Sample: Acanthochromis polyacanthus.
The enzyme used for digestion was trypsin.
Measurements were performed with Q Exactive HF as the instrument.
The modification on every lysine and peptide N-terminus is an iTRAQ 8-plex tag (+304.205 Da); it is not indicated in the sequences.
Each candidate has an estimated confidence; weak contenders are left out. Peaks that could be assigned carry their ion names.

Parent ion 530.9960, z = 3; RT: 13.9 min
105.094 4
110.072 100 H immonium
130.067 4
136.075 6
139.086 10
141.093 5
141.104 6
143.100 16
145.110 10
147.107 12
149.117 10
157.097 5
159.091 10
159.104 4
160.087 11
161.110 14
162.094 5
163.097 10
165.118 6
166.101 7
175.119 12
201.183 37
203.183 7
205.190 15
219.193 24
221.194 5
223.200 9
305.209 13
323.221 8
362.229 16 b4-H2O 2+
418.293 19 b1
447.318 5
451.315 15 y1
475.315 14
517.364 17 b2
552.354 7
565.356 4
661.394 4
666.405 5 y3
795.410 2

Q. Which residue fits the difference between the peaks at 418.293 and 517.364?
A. Gap of 99.071 observed, consistent with residue mass 99.068 for valine (V).

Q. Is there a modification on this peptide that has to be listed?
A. None to report.

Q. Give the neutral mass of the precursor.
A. Take the m/z, subtract 1.00728, multiply what remains by 3, and you get 1589.966 Da.

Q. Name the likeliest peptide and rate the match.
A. IVHSAINTK
Probability correct: 95%

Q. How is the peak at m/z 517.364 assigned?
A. The identity of the m/z 517.364 peak is b2: the first 2 residues (IV), charge 1+.

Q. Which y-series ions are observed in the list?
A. y1 and y3.